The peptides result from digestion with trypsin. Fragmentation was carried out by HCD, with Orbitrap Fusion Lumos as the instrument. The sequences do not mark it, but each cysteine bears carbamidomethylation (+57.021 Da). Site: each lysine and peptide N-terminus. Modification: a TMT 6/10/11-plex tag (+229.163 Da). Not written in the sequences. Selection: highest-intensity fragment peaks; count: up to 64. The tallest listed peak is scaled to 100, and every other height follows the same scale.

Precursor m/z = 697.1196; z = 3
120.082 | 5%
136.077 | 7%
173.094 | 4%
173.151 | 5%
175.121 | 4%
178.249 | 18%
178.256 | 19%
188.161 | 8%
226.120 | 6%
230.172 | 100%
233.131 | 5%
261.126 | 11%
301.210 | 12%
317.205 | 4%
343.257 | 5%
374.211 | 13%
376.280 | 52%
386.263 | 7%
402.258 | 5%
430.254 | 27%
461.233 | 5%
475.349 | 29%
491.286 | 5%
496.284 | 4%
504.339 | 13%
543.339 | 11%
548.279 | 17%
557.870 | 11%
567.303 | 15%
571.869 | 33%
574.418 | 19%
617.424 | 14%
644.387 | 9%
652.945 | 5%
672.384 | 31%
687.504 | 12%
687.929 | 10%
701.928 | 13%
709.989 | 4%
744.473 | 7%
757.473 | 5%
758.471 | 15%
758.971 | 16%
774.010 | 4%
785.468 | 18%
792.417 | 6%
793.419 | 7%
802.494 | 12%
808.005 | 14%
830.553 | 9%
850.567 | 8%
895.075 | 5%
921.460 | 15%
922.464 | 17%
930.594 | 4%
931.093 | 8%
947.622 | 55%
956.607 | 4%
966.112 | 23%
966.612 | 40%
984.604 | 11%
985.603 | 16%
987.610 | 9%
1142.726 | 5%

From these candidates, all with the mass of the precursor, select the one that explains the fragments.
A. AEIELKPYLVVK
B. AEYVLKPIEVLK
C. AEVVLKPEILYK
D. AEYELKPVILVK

The answer is A.

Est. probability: 99%
Fragment matches: 376.280 -> y1, 475.349 -> y2, 574.418 -> y3, 687.504 -> y4, 850.567 -> y5, 947.622 -> y6, 652.945 -> y7^2, 774.010 -> y9^2, 830.553 -> y10^2, 895.075 -> y11^2, 301.210 -> b1, 430.254 -> b2, 543.339 -> b3, 672.384 -> b4, 785.468 -> b5, 1142.726 -> b6, 571.869 -> b6^2, 701.928 -> b8^2, 758.471 -> b9^2, 808.005 -> b10^2, 930.594 -> y6-NH3, 402.258 -> a2, 644.387 -> a4, 757.473 -> a5, 233.131 -> internal PY-CO, 261.126 -> internal PY, 374.211 -> internal PYL, 136.077 -> Y immonium, 230.172 -> tag ion, 758.971 -> b9^2 M+1